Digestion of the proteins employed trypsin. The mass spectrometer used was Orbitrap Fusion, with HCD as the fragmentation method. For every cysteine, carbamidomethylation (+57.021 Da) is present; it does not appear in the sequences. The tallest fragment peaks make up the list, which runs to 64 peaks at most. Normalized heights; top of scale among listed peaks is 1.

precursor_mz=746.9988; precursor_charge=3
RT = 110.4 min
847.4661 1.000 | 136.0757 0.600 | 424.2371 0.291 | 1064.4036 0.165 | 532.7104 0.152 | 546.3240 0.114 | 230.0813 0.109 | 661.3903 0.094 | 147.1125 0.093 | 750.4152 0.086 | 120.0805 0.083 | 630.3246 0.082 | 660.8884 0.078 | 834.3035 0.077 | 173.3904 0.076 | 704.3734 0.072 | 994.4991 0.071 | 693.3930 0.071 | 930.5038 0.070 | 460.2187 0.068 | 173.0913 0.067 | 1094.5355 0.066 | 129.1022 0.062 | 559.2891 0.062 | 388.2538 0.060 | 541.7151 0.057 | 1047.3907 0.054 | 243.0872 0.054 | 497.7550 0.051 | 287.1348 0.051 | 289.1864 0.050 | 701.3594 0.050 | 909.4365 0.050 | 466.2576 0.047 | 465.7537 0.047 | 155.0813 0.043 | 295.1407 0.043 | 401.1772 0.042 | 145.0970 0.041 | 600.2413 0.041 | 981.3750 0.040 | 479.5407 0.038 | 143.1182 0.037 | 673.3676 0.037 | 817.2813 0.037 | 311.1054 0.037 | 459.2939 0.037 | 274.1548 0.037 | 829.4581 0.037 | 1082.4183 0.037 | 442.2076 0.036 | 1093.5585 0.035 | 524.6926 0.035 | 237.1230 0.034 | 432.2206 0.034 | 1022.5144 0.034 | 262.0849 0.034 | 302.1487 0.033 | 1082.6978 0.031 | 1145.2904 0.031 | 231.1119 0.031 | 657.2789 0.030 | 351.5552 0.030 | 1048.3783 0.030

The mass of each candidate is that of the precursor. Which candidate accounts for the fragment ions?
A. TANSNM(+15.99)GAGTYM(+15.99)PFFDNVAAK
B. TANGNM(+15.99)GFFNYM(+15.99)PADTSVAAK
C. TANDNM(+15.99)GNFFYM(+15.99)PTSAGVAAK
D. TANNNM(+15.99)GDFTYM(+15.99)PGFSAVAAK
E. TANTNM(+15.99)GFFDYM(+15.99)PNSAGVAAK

D, namely TANNNM(+15.99)GDFTYM(+15.99)PGFSAVAAK. Count the b and y ions that match: 6 for A, 6 for B, 8 for C, 18 for D and 6 for E.

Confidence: 99%
Marked peaks:
| m/z | ion |
|---|---|
| 120.0805 | imm. F |
| 129.1022 | y1-H2O |
| 136.0757 | imm. Y |
| 145.0970 | y3^2 |
| 147.1125 | y1 |
| 155.0813 | b2-H2O |
| 173.0913 | b2 |
| 262.0849 | int NM(+15.99) |
| 287.1348 | b3 |
| 289.1864 | y3 |
| 302.1487 | int PGF |
| 311.1054 | int YM(+15.99) |
| 388.2538 | y4 |
| 401.1772 | b4 |
| 424.2371 | y9^2 |
| 459.2939 | y5 |
| 460.2187 | int PGFSA |
| 465.7537 | y10-CH4SO^2 |
| 466.2576 | y10-CH4SO^2+i |
| 497.7550 | y10^2 |
| 546.3240 | y6 |
| 559.2891 | int PGFSAV |
| 693.3930 | y7 |
| 750.4152 | y8 |
| 817.2813 | b8-NH3 |
| 829.4581 | y9-H2O |
| 834.3035 | b8 |
| 847.4661 | y9 |
| 930.5038 | y10-CH4SO |
| 981.3750 | b9 |
| 994.4991 | y10 |
| 1064.4036 | b10-H2O |
| 1082.4183 | b10 |